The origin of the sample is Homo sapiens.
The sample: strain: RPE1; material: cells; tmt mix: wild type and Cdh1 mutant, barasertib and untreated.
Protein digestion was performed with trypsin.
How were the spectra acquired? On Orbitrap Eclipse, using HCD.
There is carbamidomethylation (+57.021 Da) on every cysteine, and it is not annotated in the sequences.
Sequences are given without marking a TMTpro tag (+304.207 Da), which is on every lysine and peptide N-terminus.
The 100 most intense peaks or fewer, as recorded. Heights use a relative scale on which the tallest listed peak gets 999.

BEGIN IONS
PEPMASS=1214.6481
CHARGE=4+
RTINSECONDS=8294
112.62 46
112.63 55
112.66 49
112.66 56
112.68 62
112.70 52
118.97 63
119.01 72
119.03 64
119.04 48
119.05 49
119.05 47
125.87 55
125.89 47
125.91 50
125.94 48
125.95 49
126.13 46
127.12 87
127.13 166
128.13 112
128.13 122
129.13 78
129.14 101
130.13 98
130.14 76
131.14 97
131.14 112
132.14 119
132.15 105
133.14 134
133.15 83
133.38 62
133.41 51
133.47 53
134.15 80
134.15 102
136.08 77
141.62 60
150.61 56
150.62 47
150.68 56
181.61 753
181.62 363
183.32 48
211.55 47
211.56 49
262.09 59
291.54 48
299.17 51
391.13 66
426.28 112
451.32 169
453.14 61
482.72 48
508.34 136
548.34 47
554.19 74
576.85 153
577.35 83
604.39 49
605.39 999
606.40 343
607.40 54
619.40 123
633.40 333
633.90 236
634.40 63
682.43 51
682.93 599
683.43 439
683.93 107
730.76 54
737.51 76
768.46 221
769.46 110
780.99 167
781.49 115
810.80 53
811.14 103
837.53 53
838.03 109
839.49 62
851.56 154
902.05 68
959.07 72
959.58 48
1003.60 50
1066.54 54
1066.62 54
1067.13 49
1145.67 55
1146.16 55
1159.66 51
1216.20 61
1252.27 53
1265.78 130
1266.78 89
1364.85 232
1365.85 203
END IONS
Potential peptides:
* KNPFGLVPVLENSQGQLIYESAITCEYLDEAYPGK	high, 99%
Modifications: only the fixed ones
Error: +0.4 ppm
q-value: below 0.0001
Protein match: Glutathione S-transferase omega-1 (GSTO1, P78417)
Position in protein: 66-100
Protein's organism: Homo sapiens
Measured neutral mass: 4854.563 Da
Marked peaks:
| m/z | ion |
|---|---|
| 126.13 | reporter ion |
| 127.12 | reporter ion |
| 127.13 | reporter ion |
| 128.13 | reporter ion |
| 128.13 | reporter ion |
| 129.13 | reporter ion |
| 129.14 | reporter ion |
| 130.13 | reporter ion |
| 130.14 | reporter ion |
| 131.14 | reporter ion |
| 131.14 | reporter ion |
| 132.14 | reporter ion |
| 132.15 | reporter ion |
| 133.14 | reporter ion |
| 133.15 | reporter ion |
| 134.15 | reporter ion |
| 134.15 | reporter ion |
| 136.08 | immonium Y |
| 262.09 | internal TC |
| 299.17 | internal GQL |
| 391.13 | internal TCE |
| 426.28 | b(2)++ |
| 451.32 | y(1) |
| 453.14 | internal CEY |
| 508.34 | y(2) |
| 548.34 | b(4)++ |
| 554.19 | internal TCEY |
| 576.85 | b(5)++ |
| 577.35 | b(5)++ isotope |
| 605.39 | y(3) |
| 606.40 | y(3) isotope |
| 607.40 | y(3) 2nd isotope |
| 633.40 | b(6)++ |
| 633.90 | b(6)++ isotope |
| 634.40 | b(6)++ 2nd isotope |
| 682.93 | b(7)++ |
| 683.43 | b(7)++ isotope |
| 683.93 | b(7)++ 2nd isotope |
| 737.51 | b(1) |
| 768.46 | y(4) |
| 769.46 | y(4) isotope |
| 780.99 | b(9)++ |
| 781.49 | b(9)++ isotope |
| 837.53 | b(10)++ |
| 839.49 | y(5) |
| 851.56 | b(2) |
| 902.05 | b(11)++ |
| 959.07 | b(12)++ |
| 959.58 | b(12)++ isotope |
| 1066.54 | y(7)-NH3 |
| 1066.62 | b(14)++ |
| 1067.13 | b(14)++ isotope |
| 1265.78 | b(6) |
| 1266.78 | b(6) isotope |
| 1364.85 | b(7) |
| 1365.85 | b(7) isotope |